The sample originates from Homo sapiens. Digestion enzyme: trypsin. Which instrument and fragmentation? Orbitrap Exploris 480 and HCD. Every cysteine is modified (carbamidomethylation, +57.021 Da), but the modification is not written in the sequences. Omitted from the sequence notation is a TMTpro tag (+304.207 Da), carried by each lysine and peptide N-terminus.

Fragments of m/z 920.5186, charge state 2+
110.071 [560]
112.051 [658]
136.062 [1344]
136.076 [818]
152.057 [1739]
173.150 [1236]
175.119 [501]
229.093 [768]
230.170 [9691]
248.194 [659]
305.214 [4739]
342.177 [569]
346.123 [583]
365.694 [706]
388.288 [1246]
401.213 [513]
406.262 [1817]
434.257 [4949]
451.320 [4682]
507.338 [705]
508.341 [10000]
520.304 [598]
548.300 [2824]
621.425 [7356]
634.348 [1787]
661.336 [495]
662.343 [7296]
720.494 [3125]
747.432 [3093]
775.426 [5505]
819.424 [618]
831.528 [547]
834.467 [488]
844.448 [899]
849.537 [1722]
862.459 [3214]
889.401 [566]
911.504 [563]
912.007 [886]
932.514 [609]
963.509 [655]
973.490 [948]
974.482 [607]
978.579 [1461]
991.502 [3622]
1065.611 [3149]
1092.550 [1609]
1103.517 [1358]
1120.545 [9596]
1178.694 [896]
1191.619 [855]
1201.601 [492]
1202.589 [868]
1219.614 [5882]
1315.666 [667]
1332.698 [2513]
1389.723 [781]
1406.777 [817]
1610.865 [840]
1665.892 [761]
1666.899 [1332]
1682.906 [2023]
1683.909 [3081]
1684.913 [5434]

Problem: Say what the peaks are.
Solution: 451.32 = y1; 508.34 = y2; 621.43 = y3; 720.49 = y4; 849.54 = y5; 978.58 = y6; 1065.61 = y7; 1178.69 = y8; 1406.78 = y10; 434.26 = b1; 548.30 = b2; 662.34 = b3; 775.43 = b4; 862.46 = b5; 991.50 = b6; 1120.55 = b7; 1219.61 = b8; 1332.70 = b9; 1389.72 = b10; 831.53 = y5-H2O; 844.45 = b5-H2O; 973.49 = b6-H2O; 974.48 = b6-NH3; 1103.52 = b7-NH3; 1201.60 = b8-H2O; 1202.59 = b8-NH3; 1315.67 = b9-NH3; 406.26 = a1; 520.30 = a2; 634.35 = a3; 747.43 = a4; 834.47 = a5; 963.51 = a6; 1092.55 = a7; 1191.62 = a8; 912.01 = precursor-NH3(2+); 229.09 = internal NN; 342.18 = internal NNL; 346.12 = internal SEE; 305.21 = whole tag

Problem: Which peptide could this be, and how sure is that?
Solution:
1. ENNLSEEVLGK: 99%

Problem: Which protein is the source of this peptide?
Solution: Disks large-associated protein 4 (DLGAP4, Q9Y2H0), residues 831 to 841.

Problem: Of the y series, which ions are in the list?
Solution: y1, y2, y3, y4, y5, y6, y7, y8 and y10.

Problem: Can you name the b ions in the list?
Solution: b1, b2, b3, b4, b5, b6, b7, b8, b9 and b10.

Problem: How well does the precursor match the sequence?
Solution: theoretical_mz=920.5190; error=-0.5 ppm.